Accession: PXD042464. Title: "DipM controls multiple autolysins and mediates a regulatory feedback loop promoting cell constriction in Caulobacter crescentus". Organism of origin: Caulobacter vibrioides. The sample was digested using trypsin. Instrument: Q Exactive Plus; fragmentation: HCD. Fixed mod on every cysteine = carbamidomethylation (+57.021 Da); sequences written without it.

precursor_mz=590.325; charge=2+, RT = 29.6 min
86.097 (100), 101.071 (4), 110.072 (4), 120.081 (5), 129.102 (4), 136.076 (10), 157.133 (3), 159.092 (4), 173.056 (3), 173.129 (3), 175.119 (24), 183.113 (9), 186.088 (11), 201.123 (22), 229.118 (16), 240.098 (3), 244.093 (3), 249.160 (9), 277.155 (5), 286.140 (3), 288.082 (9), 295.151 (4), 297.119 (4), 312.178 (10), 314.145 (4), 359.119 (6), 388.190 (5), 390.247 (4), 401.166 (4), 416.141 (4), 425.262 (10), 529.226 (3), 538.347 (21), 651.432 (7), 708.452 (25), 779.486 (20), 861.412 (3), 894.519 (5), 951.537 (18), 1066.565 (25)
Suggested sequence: IDGDAGILLHR, 99%
PTMs: none | Elemental formula: C51H86N16O16 | Theoretical neutral mass: 1178.6408 Da | Intensity explained: 79% | Bond coverage: 10 of 10 | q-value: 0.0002 | Protein: Citrate synthase (CCNA_01983, A0A0H3C985) | Protein positions: 59-69 | Protein's organism: Caulobacter vibrioides | Specificity: one end was not made by the enzyme
What each peak is:
86.097 100 imm. L/I
101.071 4 unassigned
110.072 4 imm. H
120.081 5 unassigned
129.102 4 unassigned
136.076 10 unassigned
157.133 3 unassigned
159.092 4 unassigned
173.056 3 int. DG
173.129 3 unassigned
175.119 24 y1
183.113 9 unassigned
186.088 11 unassigned
201.123 22 a2
229.118 16 b2
240.098 3 unassigned
244.093 3 int. GDA
249.160 9 unassigned
277.155 5 unassigned
286.140 3 b3
288.082 9 int. DGD
295.151 4 y2-NH3
297.119 4 unassigned
312.178 10 y2
314.145 4 unassigned
359.119 6 int. DGDA
388.190 5 unassigned
390.247 4 y7++
401.166 4 b4
416.141 4 unassigned
425.262 10 y3
529.226 3 b6
538.347 21 y4
651.432 7 y5
708.452 25 y6
779.486 20 y7
861.412 3 unassigned
894.519 5 y8
951.537 18 y9
1066.565 25 y10